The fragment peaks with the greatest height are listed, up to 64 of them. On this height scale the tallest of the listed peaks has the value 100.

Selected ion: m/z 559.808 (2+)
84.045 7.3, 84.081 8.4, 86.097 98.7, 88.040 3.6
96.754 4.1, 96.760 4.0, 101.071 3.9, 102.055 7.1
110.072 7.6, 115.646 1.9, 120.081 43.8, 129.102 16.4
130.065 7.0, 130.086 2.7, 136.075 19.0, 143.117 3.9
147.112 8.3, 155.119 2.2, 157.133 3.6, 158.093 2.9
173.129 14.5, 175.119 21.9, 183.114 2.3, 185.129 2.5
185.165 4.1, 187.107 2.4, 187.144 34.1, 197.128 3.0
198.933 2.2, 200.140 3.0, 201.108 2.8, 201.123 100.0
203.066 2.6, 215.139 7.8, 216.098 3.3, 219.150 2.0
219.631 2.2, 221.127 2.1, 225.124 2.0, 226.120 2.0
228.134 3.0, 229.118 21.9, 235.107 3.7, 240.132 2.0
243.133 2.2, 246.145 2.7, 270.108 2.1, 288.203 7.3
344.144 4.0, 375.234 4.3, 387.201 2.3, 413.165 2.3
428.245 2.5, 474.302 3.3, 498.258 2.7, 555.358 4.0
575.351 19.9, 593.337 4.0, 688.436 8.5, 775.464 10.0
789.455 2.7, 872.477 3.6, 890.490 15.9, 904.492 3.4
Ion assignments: y1+ = 175.12 | y2+ = 288.20 | y3+ = 375.23 | y4+ = 474.30 | y5+ = 575.35 | y6+ = 688.44 | y7+ = 775.46 | y8+ = 890.49 | b2+ = 229.12 | b3+ = 344.14 | y1-NH3+ = 158.09 | y8-H2O+ = 872.48 | b4-H2O+ = 413.17 | a1+ = 88.04 | a2+ = 201.12 | internal VS = 187.11 | internal LT-CO = 187.14 | internal LT-H2O = 197.13 | internal DS = 203.07 | internal LT = 215.14 | imm(L/I) = 86.10
Candidates:
- DIDSLTVSLR [almost certain, 99%]
Molecular formula: C47H83N13O18
Monoisotopic mass: 1117.5979 Da
Matched intensity: 62%
Cleavages seen: 8 of 9
Source protein: MAM and LDL-receptor class A domain-containing protein 1 (TRIADDRAFT_59472, B3S5T8)
Neutral mass: 1117.601 Da
Order not shown by the fragments: D1-I2

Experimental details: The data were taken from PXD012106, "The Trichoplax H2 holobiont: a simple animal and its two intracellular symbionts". Source organism: Trichoplax sp. H2. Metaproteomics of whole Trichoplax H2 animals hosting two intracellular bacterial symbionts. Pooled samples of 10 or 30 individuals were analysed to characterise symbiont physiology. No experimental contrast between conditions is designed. The sample: material: whole animals. The peptides result from digestion with trypsin. Mass spectrometer Q Exactive, fragmentation HCD.